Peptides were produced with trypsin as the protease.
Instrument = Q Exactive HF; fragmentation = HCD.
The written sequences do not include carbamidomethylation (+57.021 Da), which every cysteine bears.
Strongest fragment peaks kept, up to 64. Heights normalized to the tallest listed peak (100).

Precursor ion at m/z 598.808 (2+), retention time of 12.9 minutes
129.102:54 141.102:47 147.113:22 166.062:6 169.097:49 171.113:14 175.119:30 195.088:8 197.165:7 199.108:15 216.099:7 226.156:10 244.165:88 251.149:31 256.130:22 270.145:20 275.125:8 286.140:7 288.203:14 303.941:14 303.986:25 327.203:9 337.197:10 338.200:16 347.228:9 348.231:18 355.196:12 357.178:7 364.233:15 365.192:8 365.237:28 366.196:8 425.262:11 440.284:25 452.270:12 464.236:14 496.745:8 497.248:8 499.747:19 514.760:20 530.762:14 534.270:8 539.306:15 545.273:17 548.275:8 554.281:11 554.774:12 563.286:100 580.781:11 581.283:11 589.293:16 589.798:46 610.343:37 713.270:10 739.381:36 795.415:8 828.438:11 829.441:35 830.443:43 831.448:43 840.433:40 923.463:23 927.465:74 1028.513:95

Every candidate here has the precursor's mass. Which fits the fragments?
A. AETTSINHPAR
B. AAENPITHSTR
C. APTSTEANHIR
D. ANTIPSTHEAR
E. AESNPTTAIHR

Answer: C

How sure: very strong, 99%
Identified fragments:
563.286 y10++
1028.513 y9
927.465 y8
169.097 b2
141.102 a2
589.798 precursor-H2O++
840.433 y7
610.343 y5
739.381 y6
251.149 int. HI
175.119 y1
514.760 y9++
270.145 b3
199.108 int. PT
539.306 y4
171.113 int. PT-CO
464.236 y8++
288.203 y2
554.774 y10-NH3++
425.262 y3
554.281 y10-H2O++
365.192 int. NHI
357.178 b4
286.140 int. PTS